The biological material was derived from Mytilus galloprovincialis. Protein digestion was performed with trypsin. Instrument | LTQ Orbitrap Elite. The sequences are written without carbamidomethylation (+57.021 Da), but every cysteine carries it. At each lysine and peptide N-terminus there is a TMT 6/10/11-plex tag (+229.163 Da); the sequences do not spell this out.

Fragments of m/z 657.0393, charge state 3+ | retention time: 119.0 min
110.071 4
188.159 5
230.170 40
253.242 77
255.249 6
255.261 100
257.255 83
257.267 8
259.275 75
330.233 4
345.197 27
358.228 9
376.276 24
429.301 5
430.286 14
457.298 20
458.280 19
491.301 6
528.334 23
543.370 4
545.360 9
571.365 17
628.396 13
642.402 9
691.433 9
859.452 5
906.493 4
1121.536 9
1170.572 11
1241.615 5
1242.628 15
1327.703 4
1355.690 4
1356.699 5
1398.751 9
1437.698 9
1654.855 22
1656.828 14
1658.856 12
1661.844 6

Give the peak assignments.
| m/z | ion |
|---|---|
| 376.276 | y1 +K |
| 491.301 | y2 +D |
| 1327.703 | y7 |
| 1398.751 | y8 +A |
| 345.197 | b1 +D |
| 458.280 | b2 +I |
| 571.365 | b3 +I |
| 642.402 | b4 +A |
| 859.452 | b6 +CG |
| 430.286 | a2 |
| 543.370 | a3 |
| 230.170 | whole tag |

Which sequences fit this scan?
DIIACGFDKDK
Conf.: very high